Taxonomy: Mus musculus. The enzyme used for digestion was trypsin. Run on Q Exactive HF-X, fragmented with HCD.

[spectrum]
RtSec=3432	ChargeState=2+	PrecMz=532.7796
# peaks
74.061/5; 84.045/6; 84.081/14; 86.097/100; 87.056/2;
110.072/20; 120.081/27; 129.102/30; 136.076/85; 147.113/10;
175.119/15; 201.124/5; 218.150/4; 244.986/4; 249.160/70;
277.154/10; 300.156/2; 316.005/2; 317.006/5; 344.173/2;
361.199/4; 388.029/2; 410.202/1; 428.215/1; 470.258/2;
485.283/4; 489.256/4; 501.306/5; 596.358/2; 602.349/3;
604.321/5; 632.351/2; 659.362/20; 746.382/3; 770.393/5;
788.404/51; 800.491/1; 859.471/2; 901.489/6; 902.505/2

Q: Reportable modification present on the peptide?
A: No, none to report.

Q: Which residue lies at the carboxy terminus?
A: R, that is, arginine.

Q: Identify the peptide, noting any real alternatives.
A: YIEGLQWR, 99%

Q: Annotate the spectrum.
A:
| m/z | ion |
|---|---|
| 84.045 | immonium E-H2O |
| 86.097 | immonium L/I |
| 136.076 | immonium Y |
| 175.119 | y1 |
| 249.160 | a2 |
| 277.154 | b2 |
| 300.156 | int. IEG |
| 344.173 | y2-NH3 |
| 361.199 | y2 |
| 428.215 | int. EGLQ |
| 489.256 | y3 |
| 659.362 | y5 |
| 770.393 | y6-H2O |
| 788.404 | y6 |
| 901.489 | y7 |

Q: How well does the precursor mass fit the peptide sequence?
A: -0.4 ppm, based on a calculated m/z of 532.7798.

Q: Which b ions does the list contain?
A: b2.